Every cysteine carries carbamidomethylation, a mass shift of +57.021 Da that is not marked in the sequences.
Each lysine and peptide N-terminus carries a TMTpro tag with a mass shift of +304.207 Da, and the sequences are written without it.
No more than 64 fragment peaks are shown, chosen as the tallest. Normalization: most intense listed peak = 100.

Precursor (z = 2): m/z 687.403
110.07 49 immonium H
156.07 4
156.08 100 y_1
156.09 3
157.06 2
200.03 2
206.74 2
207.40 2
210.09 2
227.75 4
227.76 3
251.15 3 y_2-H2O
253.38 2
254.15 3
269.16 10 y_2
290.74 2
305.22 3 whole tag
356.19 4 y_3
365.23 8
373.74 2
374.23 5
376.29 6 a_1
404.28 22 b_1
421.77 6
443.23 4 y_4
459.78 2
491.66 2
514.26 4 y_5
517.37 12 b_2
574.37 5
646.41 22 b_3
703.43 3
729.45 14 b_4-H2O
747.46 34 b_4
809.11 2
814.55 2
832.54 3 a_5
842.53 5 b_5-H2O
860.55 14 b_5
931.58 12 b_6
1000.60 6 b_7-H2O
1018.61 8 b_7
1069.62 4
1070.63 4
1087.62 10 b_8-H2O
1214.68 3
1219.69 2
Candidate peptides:
  VLETLASSLH, probability 99%
Bond coverage: 9 of 9; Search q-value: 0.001; Protein match: Leucine-rich repeat-containing protein 41 (LRRC41, Q15345); Precursor neutral mass: 1372.791 Da; Specificity: one end was not made by the enzyme; Residues whose order the peaks leave open: none

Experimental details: Taxon: Homo sapiens. Sample conditions: material: cells. Digestion was done with trypsin. Fragmentation was done with HCD.